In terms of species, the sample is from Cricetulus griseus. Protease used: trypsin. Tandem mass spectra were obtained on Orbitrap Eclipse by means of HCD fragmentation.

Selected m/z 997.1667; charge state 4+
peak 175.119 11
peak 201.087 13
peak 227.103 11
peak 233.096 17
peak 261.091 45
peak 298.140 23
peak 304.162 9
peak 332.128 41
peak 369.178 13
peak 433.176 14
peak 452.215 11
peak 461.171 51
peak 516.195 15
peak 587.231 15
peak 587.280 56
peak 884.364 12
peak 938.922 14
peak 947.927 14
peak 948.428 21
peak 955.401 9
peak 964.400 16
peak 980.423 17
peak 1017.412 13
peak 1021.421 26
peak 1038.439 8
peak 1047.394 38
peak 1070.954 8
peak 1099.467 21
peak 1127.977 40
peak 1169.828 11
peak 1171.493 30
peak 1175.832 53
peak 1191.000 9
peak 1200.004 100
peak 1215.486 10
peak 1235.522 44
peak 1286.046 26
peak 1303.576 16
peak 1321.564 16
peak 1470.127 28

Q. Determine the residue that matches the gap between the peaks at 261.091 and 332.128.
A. gap=71.037; residue=alanine (A); residue mass=71.037

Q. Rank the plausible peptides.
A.
#1 MEAEPESSDAPAEATAGSGGVNGGEEHDTGKGEEDGPEER 0.99

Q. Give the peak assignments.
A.
1200.004: y24^2
587.280: y5
1175.832: y36^3
461.171: b4
261.091: b2
1235.522: y25^2
332.128: b3
1127.977: y22^2
1047.394: b10
1171.493: y23^2
1470.127: y30^2
1286.046: y26^2
1021.421: y19^2
298.140: AEP internal
1099.467: y21^2
233.096: a2
980.423: y30^3
1321.564: y27^2
964.400: y18^2
1303.576: y12
516.195: PESSD internal
587.231: PESSDA internal
433.176: a4
1017.412: y9
369.178: APAE internal
201.087: EA internal
175.119: y1
227.103: EP internal
1215.486: b12
955.401: y18-H2O^2
304.162: y2
1191.000: y24-H2O^2
1070.954: y20^2